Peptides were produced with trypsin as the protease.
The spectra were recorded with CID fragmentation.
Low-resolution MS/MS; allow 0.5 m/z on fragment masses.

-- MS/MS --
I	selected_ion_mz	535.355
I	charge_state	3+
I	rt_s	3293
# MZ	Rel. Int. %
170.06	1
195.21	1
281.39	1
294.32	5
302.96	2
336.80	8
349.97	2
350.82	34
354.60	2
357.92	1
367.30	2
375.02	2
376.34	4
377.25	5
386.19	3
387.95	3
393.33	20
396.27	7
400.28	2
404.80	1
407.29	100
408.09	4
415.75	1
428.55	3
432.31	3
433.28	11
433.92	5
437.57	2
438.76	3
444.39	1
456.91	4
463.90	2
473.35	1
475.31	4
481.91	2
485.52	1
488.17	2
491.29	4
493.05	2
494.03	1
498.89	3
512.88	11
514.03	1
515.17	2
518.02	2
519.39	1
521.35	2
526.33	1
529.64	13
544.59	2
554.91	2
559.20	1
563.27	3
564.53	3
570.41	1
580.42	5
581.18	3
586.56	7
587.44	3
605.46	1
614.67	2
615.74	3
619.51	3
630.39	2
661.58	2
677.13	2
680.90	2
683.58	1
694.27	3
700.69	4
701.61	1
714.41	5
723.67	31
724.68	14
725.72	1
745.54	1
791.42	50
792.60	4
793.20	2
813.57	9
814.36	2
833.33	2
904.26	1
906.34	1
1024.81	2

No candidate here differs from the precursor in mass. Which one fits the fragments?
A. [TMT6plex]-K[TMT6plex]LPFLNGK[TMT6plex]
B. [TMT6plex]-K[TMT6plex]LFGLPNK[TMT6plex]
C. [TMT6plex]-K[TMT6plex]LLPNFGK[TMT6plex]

C. The b and y ion matches total 10 for A, 7 for B and 17 for C.

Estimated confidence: confident, 99%
Fragment assignments: 294.32 = b_1++, 350.82 = b_2++, 376.34 = y_1, 396.27 = y_5++, 407.29 = b_3++, 433.28 = y_2, 512.88 = b_5++, 529.64 = precursor-H2O+++, 580.42 = y_3, 586.56 = b_6++, 791.42 = y_5, 792.60 = y_5 isotope, 813.57 = b_3